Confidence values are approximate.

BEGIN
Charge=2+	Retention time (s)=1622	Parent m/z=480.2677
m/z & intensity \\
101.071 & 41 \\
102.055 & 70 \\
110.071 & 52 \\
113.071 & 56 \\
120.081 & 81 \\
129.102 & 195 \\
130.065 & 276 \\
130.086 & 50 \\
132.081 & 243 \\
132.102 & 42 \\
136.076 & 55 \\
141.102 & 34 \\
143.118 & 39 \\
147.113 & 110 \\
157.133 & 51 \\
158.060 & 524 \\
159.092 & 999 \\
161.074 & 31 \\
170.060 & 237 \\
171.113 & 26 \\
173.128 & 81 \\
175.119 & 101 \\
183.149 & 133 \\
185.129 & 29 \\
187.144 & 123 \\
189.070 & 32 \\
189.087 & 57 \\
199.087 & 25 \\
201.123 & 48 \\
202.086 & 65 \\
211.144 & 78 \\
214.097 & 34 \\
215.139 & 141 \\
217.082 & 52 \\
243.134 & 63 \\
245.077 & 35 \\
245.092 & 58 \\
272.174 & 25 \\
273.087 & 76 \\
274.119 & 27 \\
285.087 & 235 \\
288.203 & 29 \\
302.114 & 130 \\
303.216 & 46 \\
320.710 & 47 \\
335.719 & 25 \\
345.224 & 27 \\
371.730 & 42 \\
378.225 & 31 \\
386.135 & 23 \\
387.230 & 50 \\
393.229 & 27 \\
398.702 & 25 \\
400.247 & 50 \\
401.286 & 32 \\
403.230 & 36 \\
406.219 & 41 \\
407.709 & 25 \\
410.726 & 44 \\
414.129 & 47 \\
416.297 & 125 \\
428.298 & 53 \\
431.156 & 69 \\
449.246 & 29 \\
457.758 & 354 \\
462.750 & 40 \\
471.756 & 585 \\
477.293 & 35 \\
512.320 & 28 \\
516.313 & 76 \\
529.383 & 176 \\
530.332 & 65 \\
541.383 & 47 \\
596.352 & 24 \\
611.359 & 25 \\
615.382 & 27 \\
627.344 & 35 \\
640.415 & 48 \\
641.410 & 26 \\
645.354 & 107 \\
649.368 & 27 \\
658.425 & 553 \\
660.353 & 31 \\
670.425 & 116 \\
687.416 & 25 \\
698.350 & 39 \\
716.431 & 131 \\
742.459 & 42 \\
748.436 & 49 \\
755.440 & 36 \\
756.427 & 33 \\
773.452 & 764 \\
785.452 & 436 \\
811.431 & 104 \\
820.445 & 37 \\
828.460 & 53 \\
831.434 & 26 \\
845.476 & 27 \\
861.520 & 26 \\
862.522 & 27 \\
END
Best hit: WDELLRK
Confidence: 99%
Modified residues: none; Formula: C44H70N12O12; Monoisotopic mass: 958.5236 Da; Mass error: -2.9 ppm; Bond coverage: 6 of 6; Observed mass: 958.521 Da; Stretches of unproven order: none
Annotation:
imm E 102.06
y1-H2O 129.10
y1-NH3 130.09
y1 147.11
imm W 159.09
a2 274.12
b2 302.11
y2 303.22
y5-H2O 2+ 320.71
y6-H2O 2+ 378.23
y6 2+ 387.23
b6-NH3 2+ 398.70
y3 416.30
b3 431.16
p-NH3 2+ 471.76
internal ELLR 512.32
y4 529.38
y5-H2O 640.42
y5 658.43
y6-H2O 755.44
y6-NH3 756.43
y6 773.45

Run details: The proteins were cleaved with trypsin. How were the spectra acquired? On Orbitrap Exploris 480, using HCD.